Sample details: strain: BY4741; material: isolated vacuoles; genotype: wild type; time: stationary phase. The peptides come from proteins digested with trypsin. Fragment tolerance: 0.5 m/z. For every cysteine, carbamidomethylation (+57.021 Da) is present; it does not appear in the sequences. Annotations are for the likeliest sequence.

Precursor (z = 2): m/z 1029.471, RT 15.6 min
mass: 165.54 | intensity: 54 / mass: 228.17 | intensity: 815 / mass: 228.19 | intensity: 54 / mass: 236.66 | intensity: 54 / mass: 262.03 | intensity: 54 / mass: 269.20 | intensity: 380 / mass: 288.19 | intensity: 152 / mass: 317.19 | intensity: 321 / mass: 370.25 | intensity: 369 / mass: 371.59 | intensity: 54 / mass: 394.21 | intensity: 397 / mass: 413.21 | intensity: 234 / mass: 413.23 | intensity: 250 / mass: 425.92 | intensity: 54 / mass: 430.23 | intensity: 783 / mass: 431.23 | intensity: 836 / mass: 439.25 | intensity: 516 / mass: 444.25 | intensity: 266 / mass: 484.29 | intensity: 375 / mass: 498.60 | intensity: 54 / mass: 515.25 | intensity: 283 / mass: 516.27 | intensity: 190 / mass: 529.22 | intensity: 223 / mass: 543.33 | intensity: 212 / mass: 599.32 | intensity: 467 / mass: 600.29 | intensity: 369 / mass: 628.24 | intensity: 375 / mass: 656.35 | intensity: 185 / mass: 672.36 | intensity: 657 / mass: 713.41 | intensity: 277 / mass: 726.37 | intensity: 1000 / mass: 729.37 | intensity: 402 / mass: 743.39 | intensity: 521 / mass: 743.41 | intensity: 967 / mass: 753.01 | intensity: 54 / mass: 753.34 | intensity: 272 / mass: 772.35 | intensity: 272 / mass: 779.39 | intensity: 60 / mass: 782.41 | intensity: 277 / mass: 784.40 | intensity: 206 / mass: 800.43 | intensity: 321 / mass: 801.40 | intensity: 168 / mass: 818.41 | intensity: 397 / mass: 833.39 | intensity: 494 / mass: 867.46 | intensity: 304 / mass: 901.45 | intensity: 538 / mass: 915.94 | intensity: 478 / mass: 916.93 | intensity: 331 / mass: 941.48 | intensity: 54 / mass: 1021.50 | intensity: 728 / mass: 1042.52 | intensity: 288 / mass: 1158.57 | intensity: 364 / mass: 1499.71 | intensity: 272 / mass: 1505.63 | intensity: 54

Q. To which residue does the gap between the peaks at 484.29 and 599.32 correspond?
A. Subtraction gives 115.03, which matches the residue mass of aspartate (D) (115.03).

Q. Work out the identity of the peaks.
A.
b2+: 228.17
y2+: 269.20
y3+: 370.25
b4-NH3+: 413.23
b4+: 430.23
y4+: 484.29
a5+: 515.25
b5+: 543.33
y5+: 599.32
b6+: 672.36
b7-NH3+: 726.37
b7+: 743.41
a8+: 772.35
b8-H2O+: 782.41
b8+: 800.43
b8+ isotope: 801.40
b9+: 901.45
y17++: 915.94
y8+: 941.48
y9+: 1042.52

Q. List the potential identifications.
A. NISDLEAGTDTNDIDNTIH (confidence 90%)

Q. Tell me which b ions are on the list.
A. b2, b4, b5, b6, b7, b8 and b9.

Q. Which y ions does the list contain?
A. y2, y3, y4, y5, y8, y9 and y17.

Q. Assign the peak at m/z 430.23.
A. m/z 430.23: b4+, the first 4 residues (NISD), charge 1+.